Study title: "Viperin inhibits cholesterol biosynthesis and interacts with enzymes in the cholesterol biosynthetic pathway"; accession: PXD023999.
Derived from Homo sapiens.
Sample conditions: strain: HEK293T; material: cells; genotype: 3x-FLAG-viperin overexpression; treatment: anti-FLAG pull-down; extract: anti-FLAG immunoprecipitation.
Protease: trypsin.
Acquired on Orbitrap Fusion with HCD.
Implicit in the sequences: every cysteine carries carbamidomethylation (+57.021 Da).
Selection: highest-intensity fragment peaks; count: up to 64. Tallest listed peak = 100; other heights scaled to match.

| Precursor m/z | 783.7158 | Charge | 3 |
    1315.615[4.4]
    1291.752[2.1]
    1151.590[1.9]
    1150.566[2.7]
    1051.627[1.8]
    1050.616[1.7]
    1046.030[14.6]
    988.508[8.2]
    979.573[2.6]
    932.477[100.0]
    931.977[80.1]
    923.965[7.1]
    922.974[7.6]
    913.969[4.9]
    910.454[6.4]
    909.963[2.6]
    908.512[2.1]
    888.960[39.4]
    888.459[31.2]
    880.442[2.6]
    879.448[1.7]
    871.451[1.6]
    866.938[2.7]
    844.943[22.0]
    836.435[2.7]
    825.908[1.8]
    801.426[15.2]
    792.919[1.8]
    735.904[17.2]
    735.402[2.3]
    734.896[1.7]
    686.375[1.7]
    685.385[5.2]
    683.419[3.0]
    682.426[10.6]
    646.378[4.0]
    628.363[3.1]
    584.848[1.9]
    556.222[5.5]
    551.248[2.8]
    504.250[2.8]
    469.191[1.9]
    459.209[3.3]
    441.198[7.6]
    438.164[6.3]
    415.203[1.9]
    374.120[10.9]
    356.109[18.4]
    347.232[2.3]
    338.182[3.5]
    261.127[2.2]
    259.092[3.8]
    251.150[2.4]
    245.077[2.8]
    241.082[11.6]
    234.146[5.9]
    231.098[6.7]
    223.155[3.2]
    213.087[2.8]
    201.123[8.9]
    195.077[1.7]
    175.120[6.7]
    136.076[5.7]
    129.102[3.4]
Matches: {"EEDISSSMTNSTAASRPPVTLR": "confident"}
Modifications: none
Molecular formula: C95H161N29O38S
Precursor mass error: -0.9 ppm
Organism: Homo sapiens
Specificity: one end was not made by the enzyme
Order taken from the database: T12-R16, P17-L21
Marked peaks: y18++ isotope 932.477; y18++ 931.977; y17++ isotope 888.960; y17++ 888.459; y16++ 844.943; b3-H2O 356.109; y14++ 735.904; y15++ 801.426; y20++ 1046.030; b2-H2O 241.082; b3 374.120; y6 682.426; int. IS 201.123; y19++ 988.508; y18-H2O++ 922.974; y1 175.120; a2 231.098; b5-H2O 556.222; y13++ 685.385; b2 259.092; y12++ 628.363; int. ED 245.077; y16-NH3++ 836.435; y9-NH3 979.573; b4-H2O 469.191; y11++ 584.848; y15-NH3++ 792.919; y10-NH3 isotope 1051.627; y17-H2O++ 879.448; y10-NH3 1050.616